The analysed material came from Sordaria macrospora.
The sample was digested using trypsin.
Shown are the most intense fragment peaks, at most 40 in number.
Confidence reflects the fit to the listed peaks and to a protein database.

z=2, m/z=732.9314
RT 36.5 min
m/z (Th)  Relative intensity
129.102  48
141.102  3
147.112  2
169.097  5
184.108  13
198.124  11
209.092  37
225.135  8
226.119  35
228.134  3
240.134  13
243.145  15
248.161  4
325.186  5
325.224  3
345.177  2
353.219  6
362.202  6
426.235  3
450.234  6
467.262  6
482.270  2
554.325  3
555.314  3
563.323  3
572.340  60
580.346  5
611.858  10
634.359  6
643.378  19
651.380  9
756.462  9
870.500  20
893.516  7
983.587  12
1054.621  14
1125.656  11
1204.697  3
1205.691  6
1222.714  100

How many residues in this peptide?
Residue count: 14.

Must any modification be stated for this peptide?
No, nothing to report.

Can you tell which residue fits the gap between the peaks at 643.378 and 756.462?
The peaks are 113.084 apart, matching leucine or isoleucine (L/I) with residue mass 113.084.

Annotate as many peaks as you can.
| m/z | ion |
|---|---|
| 147.112 | y1 +K |
| 248.161 | y2 +T |
| 362.202 | y3 +N |
| 572.340 | y5 +PL |
| 643.378 | y6 +A |
| 756.462 | y7 +L |
| 870.500 | y8 +N |
| 983.587 | y9 +L |
| 1054.621 | y10 +A |
| 1125.656 | y11 +A |
| 1222.714 | y12 +P |
| 611.858 | y12^2+ |
| 243.145 | b2 +NK |
| 482.270 | b5 +PAA |
| 893.516 | b9 |
| 129.102 | y1-H2O |
| 345.177 | y3-NH3 |
| 554.325 | y5-H2O |
| 555.314 | y5-NH3 |
| 1204.697 | y12-H2O |
| 1205.691 | y12-NH3 |
| 225.135 | b2-H2O |
| 226.119 | b2-NH3 |
| 141.102 | int. PA-CO |
| 169.097 | int. PA |
| 228.134 | int. LN |
| 240.134 | int. PAA |
| 325.186 | int. PLN |
| 353.219 | int. PAAL |
| 426.235 | int. PLNT |
| 467.262 | int. PAALN |
| 580.346 | int. PAALNL |

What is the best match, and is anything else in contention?
1) NKPAALNLAPLNTK 99%

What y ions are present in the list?
y1, y2, y3, y5, y6, y7, y8, y9, y10, y11 and y12.

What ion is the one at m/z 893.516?
m/z: 893.516 | Ion: b9 | Description: the first 9 residues (NKPAALNLA), charge 1+

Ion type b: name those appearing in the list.
b2, b5 and b9.

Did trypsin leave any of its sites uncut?
It has none.